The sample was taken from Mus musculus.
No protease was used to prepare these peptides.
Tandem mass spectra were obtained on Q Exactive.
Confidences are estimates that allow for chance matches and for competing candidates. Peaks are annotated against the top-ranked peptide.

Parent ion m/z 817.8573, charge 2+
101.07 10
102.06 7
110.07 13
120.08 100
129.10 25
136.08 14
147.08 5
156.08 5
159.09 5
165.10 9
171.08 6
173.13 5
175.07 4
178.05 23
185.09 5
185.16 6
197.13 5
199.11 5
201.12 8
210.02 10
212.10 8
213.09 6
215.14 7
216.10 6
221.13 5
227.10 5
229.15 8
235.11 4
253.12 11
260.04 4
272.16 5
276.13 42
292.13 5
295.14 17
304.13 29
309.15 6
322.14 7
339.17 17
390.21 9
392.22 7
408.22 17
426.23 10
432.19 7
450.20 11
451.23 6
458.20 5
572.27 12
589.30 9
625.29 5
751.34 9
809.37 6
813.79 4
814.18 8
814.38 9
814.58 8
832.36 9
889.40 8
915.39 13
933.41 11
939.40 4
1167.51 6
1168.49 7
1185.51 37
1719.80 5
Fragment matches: 120.08 (immonium F) | 147.08 (a_2) | 175.07 (b_2) | 216.10 (internal-GSA) | 235.11 (y_2-H2O) | 253.12 (y_2) | 304.13 (b_3-H2O) | 322.14 (b_3) | 432.19 (b_4-H2O) | 450.20 (b_4) | 751.34 (b_7) | 1167.51 (b_13) | 1168.49 (y_13-NH3) | 1185.51 (y_13)
Possible peptides:
1. SSFQPGFGSAGGSNTFS - 90%
Modifications: none
Calculated monoisotopic mass: 1633.7009 Da
Precursor mass error: -0.5 ppm
Matched intensity: 35%
Backbone bonds with an ion: 6 of 16
Protein match: Keratin, type II cytoskeletal 8 (Krt8, P11679)
Position in protein: 446-462
Protein's organism: Mus musculus
Neutral mass: 1633.700 Da
Residues the ladder does not order: P5-F7, G8-S13, N14-T15, F16-S17